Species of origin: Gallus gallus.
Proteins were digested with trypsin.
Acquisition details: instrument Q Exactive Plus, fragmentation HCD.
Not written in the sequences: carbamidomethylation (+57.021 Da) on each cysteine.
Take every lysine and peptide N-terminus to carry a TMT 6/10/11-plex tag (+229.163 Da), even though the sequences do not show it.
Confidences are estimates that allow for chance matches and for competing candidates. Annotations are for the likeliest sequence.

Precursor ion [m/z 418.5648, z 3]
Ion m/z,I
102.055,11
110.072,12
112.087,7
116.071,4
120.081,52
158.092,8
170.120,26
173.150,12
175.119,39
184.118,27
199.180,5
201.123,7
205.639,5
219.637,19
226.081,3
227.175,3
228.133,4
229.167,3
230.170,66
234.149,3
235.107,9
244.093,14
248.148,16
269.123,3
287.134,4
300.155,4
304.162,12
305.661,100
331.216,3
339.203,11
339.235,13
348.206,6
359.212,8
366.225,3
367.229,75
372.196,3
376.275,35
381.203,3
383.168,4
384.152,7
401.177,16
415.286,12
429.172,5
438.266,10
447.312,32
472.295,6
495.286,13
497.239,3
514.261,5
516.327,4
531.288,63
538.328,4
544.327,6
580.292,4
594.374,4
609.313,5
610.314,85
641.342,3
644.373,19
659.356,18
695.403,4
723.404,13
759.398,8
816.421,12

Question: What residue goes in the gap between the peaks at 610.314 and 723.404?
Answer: With a residue mass of 113.084, leucine or isoleucine (L/I) matches the gap of 113.090.

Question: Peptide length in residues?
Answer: Length: 9 residues.

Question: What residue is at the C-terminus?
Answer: Arginine, R.

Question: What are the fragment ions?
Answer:
175.119  y1
304.162  y2
531.288  y4
644.373  y5
759.398  y6
816.421  y7
367.229  b1
184.118  b1++
438.266  b2
219.637  b2++
495.286  b3
248.148  b3++
610.314  b4
305.661  b4++
723.404  b5
158.092  y1-NH3
287.134  y2-NH3
401.177  y3-NH3
514.261  y4-NH3
339.235  a1
695.403  a5
199.180  internal LL-CO
226.081  internal NE-H2O
227.175  internal LL
228.133  internal LN
244.093  internal NE
102.055  imm(E)
110.072  imm(H)
112.087  imm(R-NH3)
230.170  cleaved tag

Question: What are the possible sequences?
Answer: HAGDLLNER, 0.99